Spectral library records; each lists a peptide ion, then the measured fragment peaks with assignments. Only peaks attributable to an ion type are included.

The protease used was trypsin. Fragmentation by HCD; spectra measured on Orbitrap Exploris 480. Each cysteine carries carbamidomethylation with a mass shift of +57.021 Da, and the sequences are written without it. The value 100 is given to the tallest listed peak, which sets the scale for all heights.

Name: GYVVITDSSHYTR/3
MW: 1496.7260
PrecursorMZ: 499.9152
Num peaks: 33
136.076 46 Imm-Y
171.149 33 int(VV-CO)
175.119 10 y1
185.165 43 int(VI-CO)
187.145 8 int(IT-CO)
189.088 3 int(TD-CO)
193.097 100 a2
199.144 20 int(VV)
213.160 15 int(VI)
215.139 7 int(IT)
217.083 5 int(TD)
221.092 53 b2
276.168 5 y2
288.649 5 y4++
320.160 19 b3
332.164 3 y5++
375.681 10 y6++
433.192 11 y7++
439.232 11 y3
474.710 11 y8-H2O++
483.717 43 y8++
531.256 4 y9-H2O++
540.260 23 y9++
576.291 10 y4
580.787 3 y10-H2O++
589.794 7 y10++
663.323 10 y5
750.350 32 y6
865.381 34 y7
948.423 4 y8-H2O
949.404 4 y8-NH3
966.427 79 y8
1079.512 20 y9
Probability correct: 0.99

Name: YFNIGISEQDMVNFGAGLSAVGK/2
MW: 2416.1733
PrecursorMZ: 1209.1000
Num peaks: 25
120.081 29 Imm-F
129.103 36 y1-H2O
136.076 83 Imm-Y
147.113 41 y1
204.135 57 y2
228.136 45 int(AVG)
283.145 46 a2
285.156 35 int(NIG)
303.204 23 y3
311.140 49 b2
374.239 23 y4
425.180 100 b3
461.273 38 y5
595.291 30 b5
631.378 83 y7
691.339 29 b6-NH3
702.420 27 y8
759.433 67 y9
906.492 46 y10
1020.537 61 y11
1250.641 30 y13
1365.702 28 y14
1493.720 27 y15
1709.816 52 y17
1879.933 34 y19
Probability correct: 0.90